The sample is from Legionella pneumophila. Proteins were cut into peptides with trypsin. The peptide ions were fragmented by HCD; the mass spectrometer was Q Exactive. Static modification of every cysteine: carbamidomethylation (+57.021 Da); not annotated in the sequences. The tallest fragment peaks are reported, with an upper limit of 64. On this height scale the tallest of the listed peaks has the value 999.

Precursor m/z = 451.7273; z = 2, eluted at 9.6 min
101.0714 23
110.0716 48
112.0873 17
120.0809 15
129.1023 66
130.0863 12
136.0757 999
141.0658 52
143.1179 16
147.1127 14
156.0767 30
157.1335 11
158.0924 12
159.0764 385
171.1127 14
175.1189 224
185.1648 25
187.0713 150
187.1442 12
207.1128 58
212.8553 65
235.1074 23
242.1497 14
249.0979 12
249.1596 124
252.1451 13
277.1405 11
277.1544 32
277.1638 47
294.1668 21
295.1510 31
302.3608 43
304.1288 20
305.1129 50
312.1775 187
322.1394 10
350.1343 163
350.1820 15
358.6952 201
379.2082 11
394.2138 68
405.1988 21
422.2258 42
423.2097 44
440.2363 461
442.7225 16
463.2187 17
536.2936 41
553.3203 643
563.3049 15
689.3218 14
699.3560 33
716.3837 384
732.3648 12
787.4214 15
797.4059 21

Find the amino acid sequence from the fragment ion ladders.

The precursor at m/z 451.7273, charge 2+, has a neutral mass of 901.440 Da.

y-ion ladder, read starting at the C-terminus, from H2O plus a proton (19.018):
y1 175.1189: +156.1011 = R
y2 312.1775: +137.0586 = H
y3 440.2363: +128.0588 = Q
y4 553.3203: +113.0840 = L/I
y5 716.3837: +163.0634 = Y
y6 787.4214: +71.0377 = A
MH+ minus the last y ion: 115.03 = D

From the N-terminus, the b series, with one proton (1.007) as its origin:
b ion 187.0713: +186.0640 = a gap (could be W, or A + D, or E + G, in either order)
b ion 350.1343: +163.0630 = Y
b ion 463.2187: +113.0844 = L/I
From the end of the b ladder to the whole peptide (MH+, less water): 421.22 = a stretch that the mass alone does not identify

Match = DAYLQHR, mass (calc.) = 901.441 Da. Caveat: nothing in these steps tells L from I.

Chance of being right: 0.99
Marked peaks:
101.07,imm Q
110.07,imm H
112.09,imm R-NH3
136.08,imm Y
158.09,y1-NH3
159.08,a2
175.12,y1
187.07,b2
207.11,AY-CO internal
235.11,AY internal
242.15,LQ internal
249.16,YL-CO internal
277.15,YL internal
277.16,y4++
294.17,y2-H2O
295.15,y2-NH3
312.18,y2
322.14,a3
350.13,b3
350.18,y5-NH3++
358.70,y5++
379.21,LQH internal
394.21,y6++
422.23,y3-H2O
423.21,y3-NH3
440.24,y3
442.72,p-H2O++
463.22,b4
536.29,y4-NH3
553.32,y4
699.36,y5-NH3
716.38,y5
787.42,y6